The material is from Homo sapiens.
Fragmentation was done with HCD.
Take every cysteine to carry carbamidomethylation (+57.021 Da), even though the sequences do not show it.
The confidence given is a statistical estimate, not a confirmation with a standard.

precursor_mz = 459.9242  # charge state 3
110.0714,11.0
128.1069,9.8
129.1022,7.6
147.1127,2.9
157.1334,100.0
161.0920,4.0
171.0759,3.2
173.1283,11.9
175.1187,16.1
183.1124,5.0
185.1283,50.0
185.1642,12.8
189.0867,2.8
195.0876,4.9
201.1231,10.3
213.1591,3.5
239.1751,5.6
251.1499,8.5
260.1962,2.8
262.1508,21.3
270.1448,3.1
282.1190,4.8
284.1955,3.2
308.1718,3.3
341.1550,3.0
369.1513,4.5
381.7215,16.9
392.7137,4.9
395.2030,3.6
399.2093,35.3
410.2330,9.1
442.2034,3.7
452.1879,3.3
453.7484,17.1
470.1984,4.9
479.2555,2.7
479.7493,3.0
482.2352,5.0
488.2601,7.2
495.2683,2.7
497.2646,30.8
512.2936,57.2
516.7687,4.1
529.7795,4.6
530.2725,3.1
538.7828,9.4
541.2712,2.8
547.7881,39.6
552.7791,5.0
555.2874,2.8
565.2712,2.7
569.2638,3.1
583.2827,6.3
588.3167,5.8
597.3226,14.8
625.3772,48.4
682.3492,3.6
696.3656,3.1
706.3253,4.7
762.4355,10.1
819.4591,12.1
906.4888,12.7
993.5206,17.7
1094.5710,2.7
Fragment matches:
110.0714 Imm-H
157.1334 a2
161.0920 internal TS-CO
171.0759 internal TS-H2O
173.1283 internal VT-CO
175.1187 y1
183.1124 internal VT-H2O
185.1283 b2
185.1642 internal LV-CO
189.0867 internal TS
195.0876 internal GH
201.1231 internal VT
213.1591 internal LV
251.1499 internal HL
262.1508 y2
282.1190 internal SGH
284.1955 b3
308.1718 internal GHL
369.1513 internal SSGH
381.7215 y6^2
395.2030 internal SGHL
399.2093 y3
410.2330 y7^2
453.7484 y8^2
488.2601 y9-H2O^2
495.2683 y4-NH3
497.2646 y9^2
512.2936 y4
538.7828 y10-H2O^2
547.7881 y10^2
588.3167 y11-H2O^2
597.3226 y11^2
625.3772 y5
762.4355 y6
819.4591 y7
906.4888 y8
993.5206 y9
1094.5710 y10
Top candidate: ALVTSSGHLLHSR
Assignment confidence: high, 99%
Molecular formula: C59H100N20O18 | Error: -1.2 ppm | Explained intensity: 85% | Backbone bonds with an ion: 11 of 12 | From protein: Alpha-N-acetylgalactosaminide alpha-2,6-sialyltransferase 5 (ST6GALNAC5, Q9BVH7) | Position in protein: 97-109 | Residues the ladder does not order: A1-L2